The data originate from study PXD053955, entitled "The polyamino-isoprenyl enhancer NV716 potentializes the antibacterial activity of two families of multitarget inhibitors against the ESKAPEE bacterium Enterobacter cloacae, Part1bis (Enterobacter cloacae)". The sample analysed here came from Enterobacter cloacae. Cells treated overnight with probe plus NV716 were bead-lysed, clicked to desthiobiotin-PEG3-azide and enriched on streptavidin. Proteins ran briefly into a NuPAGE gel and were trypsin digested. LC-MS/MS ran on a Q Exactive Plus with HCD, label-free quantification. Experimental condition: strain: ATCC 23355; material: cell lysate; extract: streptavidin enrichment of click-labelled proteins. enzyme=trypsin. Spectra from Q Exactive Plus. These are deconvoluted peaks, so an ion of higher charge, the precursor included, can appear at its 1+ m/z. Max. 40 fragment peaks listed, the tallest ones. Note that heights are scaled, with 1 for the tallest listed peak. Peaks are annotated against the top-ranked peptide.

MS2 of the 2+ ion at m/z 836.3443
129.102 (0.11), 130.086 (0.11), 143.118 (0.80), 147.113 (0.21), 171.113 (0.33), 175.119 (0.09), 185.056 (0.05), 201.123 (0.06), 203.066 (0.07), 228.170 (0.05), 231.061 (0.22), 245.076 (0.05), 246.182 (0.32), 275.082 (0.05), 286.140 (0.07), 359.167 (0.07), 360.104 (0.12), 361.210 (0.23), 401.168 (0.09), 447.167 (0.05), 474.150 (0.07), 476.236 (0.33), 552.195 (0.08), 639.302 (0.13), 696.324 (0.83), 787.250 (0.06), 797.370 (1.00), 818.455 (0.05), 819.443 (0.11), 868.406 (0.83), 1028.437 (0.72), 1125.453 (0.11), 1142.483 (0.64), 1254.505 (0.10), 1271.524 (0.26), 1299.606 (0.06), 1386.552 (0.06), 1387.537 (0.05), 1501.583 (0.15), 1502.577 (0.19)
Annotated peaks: {"y1 +K": 147.113, "y2 +V": 246.182, "y3 +D": 361.210, "y4 +D": 476.236, "y5 +Y": 639.302, "y6 +G": 696.324, "y7 +T": 797.370, "y8 +A": 868.406, "y9 +C[Carbamidomethyl]": 1028.437, "y10 +N": 1142.483, "y11 +E": 1271.524, "y12 +D": 1386.552, "y13 +N[Deamidated]": 1501.583, "b2 +GL": 171.113, "b3 +N[Deamidated]": 286.140, "b4 +D": 401.168, "y1-H2O": 129.102, "y1-NH3": 130.086, "y2-H2O": 228.170, "y10-NH3": 1125.453, "y11-NH3": 1254.505, "b7-NH3": 787.250, "a2": 143.118, "int. N[Deamidated]D-CO": 203.066, "int. N[Deamidated]D": 231.061, "int. DE": 245.076, "int. NC[Carbamidomethyl]": 275.082, "int. N[Deamidated]DE": 360.104, "int. NC[Carbamidomethyl]AT": 447.167, "int. N[Deamidated]DEN": 474.150, "y13 13C": 1502.577}
Top hit: GLN[Deamidated]DENC[Carbamidomethyl]ATGYDDVK (0.99)
Theoretical neutral mass: 1670.6730 Da; Matched intensity: 93%; Cleavages seen: 13 of 14; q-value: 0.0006; Precursor neutral mass: 1670.674 Da